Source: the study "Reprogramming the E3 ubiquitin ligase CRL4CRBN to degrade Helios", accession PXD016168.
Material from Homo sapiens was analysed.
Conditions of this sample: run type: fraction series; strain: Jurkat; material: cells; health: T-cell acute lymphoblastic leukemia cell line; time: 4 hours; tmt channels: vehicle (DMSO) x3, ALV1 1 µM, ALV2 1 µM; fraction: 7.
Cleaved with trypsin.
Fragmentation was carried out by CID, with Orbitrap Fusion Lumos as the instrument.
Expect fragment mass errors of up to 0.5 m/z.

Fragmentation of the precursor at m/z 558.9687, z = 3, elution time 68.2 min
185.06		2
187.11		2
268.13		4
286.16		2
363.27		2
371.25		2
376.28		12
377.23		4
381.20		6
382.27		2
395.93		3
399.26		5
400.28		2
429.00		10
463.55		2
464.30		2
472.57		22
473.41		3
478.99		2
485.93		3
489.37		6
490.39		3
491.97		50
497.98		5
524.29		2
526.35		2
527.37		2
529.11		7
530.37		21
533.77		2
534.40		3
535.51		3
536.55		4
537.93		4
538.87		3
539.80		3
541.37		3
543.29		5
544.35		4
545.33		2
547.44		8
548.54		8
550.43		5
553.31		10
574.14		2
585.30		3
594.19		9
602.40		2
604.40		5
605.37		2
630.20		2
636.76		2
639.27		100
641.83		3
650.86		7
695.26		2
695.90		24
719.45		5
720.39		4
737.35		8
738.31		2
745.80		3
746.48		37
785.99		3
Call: SPTLYGISHDDLK[TMT6plex] - almost certain
Mods: a TMT 6/10/11-plex tag on K13
Monoisotopic mass: 1673.8827 Da
Precursor error: +0.9 ppm
Bond coverage: 10 of 12
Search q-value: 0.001
Source protein: U5 small nuclear ribonucleoprotein 200 kDa helicase (SNRNP200, O75643)
Location: 932-944
Protein's organism: Homo sapiens
Neutral mass: 1673.884 Da
Marked peaks:
185.06		2 [b2]
187.11		2 [?]
268.13		4 [b3-H2O]
286.16		2 [b3]
363.27		2 [?]
371.25		2 [?]
376.28		12 [y1]
377.23		4 [y1 M+1]
381.20		6 [b4-H2O]
382.27		2 [b4-H2O M+1]
395.93		3 [?]
399.26		5 [b4]
400.28		2 [?]
429.00		10 [y5++]
463.55		2 [?]
464.30		2 [?]
472.57		22 [y6++]
473.41		3 [?]
478.99		2 [?]
485.93		3 [?]
489.37		6 [y2]
490.39		3 [y2 M+1]
491.97		50 [?]
497.98		5 [?]
524.29		2 [?]
526.35		2 [?]
527.37		2 [?]
529.11		7 [?]
530.37		21 [y12+++]
533.77		2 [?]
534.40		3 [?]
535.51		3 [?]
536.55		4 [?]
537.93		4 [?]
538.87		3 [?]
539.80		3 [?]
541.37		3 [?]
543.29		5 [?]
544.35		4 [?]
545.33		2 [?]
547.44		8 [?]
548.54		8 [?]
550.43		5 [?]
553.31		10 [parent-H2O+++]
574.14		2 [?]
585.30		3 [?]
594.19		9 [b11++]
602.40		2 [?]
604.40		5 [y3]
605.37		2 [y3 M+1]
630.20		2 [?]
636.76		2 [?]
639.27		100 [y9++]
641.83		3 [?]
650.86		7 [?]
695.26		2 [?]
695.90		24 [?]
719.45		5 [y4]
720.39		4 [?]
737.35		8 [?]
738.31		2 [?]
745.80		3 [?]
746.48		37 [?]
785.99		3 [?]